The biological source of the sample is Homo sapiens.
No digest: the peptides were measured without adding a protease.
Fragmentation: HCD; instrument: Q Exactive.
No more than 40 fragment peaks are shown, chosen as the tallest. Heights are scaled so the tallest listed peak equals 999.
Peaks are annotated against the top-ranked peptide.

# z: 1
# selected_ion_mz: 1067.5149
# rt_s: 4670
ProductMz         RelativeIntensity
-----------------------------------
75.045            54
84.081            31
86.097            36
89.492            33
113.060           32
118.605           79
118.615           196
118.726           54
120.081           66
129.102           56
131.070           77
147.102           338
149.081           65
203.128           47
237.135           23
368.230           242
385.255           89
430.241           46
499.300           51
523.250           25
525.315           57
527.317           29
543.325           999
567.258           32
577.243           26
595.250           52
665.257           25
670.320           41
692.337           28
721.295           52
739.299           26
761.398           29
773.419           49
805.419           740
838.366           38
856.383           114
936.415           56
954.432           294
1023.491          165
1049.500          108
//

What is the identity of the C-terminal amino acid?
The residue is leucine or isoleucine (L/I).

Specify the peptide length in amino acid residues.
The peptide is 9 residues long.

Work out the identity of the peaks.
385.26 is y3 +PRL, 543.33 is y5 +GT, 805.42 is y7 +FD, 936.42 is b8, 525.32 is y5-H2O, 665.26 is b6-H2O, 1049.50 is prec-H2O, 86.10 is imm. L/I, 120.08 is imm. F

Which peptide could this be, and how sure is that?
FDFDGTPRL 0.98

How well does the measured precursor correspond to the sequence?
Taking 1067.5156 as the calculated m/z, the error equals -0.7 ppm.